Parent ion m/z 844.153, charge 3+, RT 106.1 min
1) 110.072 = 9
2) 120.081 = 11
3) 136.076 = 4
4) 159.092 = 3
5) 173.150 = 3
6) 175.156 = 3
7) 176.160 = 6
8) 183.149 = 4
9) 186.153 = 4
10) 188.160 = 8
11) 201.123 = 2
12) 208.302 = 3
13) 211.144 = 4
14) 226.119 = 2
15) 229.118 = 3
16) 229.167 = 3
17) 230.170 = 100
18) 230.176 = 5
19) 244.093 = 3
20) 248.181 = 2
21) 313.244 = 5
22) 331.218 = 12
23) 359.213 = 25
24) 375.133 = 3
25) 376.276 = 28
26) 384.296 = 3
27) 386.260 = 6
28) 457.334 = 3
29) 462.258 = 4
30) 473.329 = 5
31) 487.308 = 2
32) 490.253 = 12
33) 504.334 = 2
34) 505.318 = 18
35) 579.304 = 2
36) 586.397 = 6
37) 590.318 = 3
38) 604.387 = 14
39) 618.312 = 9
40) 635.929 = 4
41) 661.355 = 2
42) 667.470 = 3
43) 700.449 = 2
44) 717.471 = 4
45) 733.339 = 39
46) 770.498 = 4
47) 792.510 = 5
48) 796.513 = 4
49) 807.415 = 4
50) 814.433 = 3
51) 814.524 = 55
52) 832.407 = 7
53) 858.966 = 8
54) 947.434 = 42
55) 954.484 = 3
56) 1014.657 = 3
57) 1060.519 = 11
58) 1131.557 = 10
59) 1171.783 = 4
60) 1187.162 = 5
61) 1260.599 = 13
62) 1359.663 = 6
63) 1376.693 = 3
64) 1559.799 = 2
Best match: (+229.16)-EMQDVDLAEVK(+229.16)PLVEK(+229.16) [99%]
Mods: a TMT 6/10/11-plex tag on the N-terminus, a TMT 6/10/11-plex tag on K11 and a TMT 6/10/11-plex tag on K16
Elemental formula: C104[13C]12H195N22[15N]3O34S
Calculated monoisotopic mass: 2529.4333 Da
Explained intensity: 80%
Protein's organism: Homo sapiens
Observed mass: 2529.437 Da
Marked peaks: tag ion at 230.170; y5 at 814.524; b6 at 947.434; b4 at 733.339; y1 at 376.276; b1 at 359.213; y2 at 505.318; y3 at 604.387; b9 at 1260.599; a1 at 331.218; b2 at 490.253; b7 at 1060.519; b8 at 1131.557; b3 at 618.312; b11^2 at 858.966; b5 at 832.407; b10 at 1359.663; y6^2 at 586.397; y10^2 at 792.510; y4 at 717.471; y6 at 1171.783; y7^2 at 635.929; internal PL at 211.144; a2 at 462.258; internal PL-28 at 183.149; y5-18 at 796.513; internal MQD at 375.133; internal QD at 244.093; internal DL at 229.118; internal VK(+229.16)PL at 667.470; a3 at 590.318; internal VK(+229.16) at 457.334; internal DL-28 at 201.123; y2-18 at 487.308; y8^2 at 700.449

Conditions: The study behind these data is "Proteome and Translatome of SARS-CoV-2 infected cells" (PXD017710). The analysed material came from Homo sapiens. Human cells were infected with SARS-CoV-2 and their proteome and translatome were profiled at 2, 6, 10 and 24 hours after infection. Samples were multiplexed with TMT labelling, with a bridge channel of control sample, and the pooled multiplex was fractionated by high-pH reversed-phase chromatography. Experimental condition: run type: fraction series; material: cells; fraction: 3. Digestion of the proteins employed trypsin. Tandem mass spectra were obtained on Q Exactive HF by means of HCD fragmentation.